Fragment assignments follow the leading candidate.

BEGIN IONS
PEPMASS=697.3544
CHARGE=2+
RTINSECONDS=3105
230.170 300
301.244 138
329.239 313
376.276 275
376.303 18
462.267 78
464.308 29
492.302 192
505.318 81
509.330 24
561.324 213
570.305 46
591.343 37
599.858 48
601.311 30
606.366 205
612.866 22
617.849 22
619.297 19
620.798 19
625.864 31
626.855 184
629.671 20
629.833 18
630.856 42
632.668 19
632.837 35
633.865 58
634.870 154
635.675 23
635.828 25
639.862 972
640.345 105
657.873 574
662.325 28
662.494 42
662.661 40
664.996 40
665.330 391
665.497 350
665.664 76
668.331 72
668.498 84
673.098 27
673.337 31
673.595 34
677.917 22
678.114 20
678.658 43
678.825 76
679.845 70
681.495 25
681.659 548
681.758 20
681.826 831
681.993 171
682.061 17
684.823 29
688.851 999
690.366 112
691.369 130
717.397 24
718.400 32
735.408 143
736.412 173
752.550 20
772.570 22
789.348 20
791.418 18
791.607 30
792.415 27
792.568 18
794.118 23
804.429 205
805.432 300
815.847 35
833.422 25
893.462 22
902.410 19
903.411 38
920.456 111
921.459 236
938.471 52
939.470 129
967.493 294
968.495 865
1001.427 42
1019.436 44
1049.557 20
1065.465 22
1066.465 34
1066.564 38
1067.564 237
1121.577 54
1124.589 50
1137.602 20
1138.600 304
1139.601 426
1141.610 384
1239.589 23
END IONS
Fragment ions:
  230.170 tag ion
  301.244 a_1
  329.239 b_1
  376.276 y_1
  464.308 a_2
  492.302 b_2
  505.318 y_2
  561.324 b_3-H3PO4
  606.366 y_3
  690.366 b_4-H3PO4
  717.397 y_4-H2O
  735.408 y_4
  791.418 b_5-H3PO4
  804.429 y_5-H3PO4
  902.410 y_5
  920.456 b_6-H3PO4
  967.493 y_6-H3PO4
  1065.465 y_6
Hits:
  [+229.1629]-VYS[+79.9663]ETEK[+229.1629]: 99%
Modified residues: a TMT 6/10/11-plex tag on the N-terminus, phosphorylation on S3 and a TMT 6/10/11-plex tag on K7; Chemical formula: C53[13C]8H99N10[15N]2O22P; Mass error: -0.1 ppm; Cleavages seen: 6 of 6; Species: Plasmodium falciparum; Precursor neutral mass: 1392.694 Da

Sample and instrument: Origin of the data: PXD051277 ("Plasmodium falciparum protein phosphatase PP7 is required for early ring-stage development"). The sample was taken from Plasmodium falciparum 3D7. The sample: strain: 3D7 DiCre PP7-HA:loxP; material: schizonts (saponin-lysed parasite pellet); medium: RPMI 1640 with Albumax II in human erythrocytes; extract: SMOAC phosphopeptide enrichment, basic reversed-phase fractionation; tmt channels: vehicle (DMSO) vs rapamycin-induced PP7 disruption, 5 each; fraction: fraction 4. Enzyme: trypsin. Fragmentation was carried out by CID, with Orbitrap Eclipse as the instrument.